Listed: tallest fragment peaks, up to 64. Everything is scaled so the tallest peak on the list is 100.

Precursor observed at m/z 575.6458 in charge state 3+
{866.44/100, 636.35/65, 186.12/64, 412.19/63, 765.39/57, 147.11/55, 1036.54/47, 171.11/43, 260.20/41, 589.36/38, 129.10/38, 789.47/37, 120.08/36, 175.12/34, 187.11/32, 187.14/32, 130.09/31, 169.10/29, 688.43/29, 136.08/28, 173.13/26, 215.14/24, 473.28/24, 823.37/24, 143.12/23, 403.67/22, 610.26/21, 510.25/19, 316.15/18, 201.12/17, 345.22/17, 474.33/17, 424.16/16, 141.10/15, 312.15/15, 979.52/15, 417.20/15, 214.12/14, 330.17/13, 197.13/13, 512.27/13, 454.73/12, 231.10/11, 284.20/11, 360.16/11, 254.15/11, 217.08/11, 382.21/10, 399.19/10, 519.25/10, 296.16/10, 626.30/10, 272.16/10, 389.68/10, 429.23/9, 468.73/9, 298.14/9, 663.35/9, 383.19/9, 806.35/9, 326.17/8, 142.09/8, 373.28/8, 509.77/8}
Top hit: NVK[+58.0055]HNGDLTVDTIIK, 75%; or something unlisted, 25%
Observed mass: 1723.916 Da
Fragment matches: 147.11 y1; 260.20 y2; 373.28 y3; 187.14 y3 2+; 474.33 y4; 589.36 y5; 688.43 y6; 789.47 y7; 663.35 y12 2+; 214.12 b2; 326.17 b5 2+; 823.37 b7; 412.19 b7 2+; 468.73 b8 2+; 519.25 b9 2+; 626.30 b11 2+; 129.10 y1-H2O; 130.09 y1-NH3; 382.21 b3-H2O; 383.19 b3-NH3; 806.35 b7-NH3; 403.67 b7-NH3 2+; 510.25 b9-H2O 2+; 186.12 a2; 298.14 int(TVD-H2O); 312.15 int(DLT-H2O); 316.15 int(TVD); 330.17 int(DLT); 417.20 int(TVDT); 424.16 int(HNGD); 429.23 int(DLTV)

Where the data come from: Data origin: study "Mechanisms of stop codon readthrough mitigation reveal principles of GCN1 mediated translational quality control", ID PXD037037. Organisms in this study: Caenorhabditis elegans and Homo sapiens. Protease: trypsin. Instrument used: Q Exactive HF. Fragmentation used: HCD.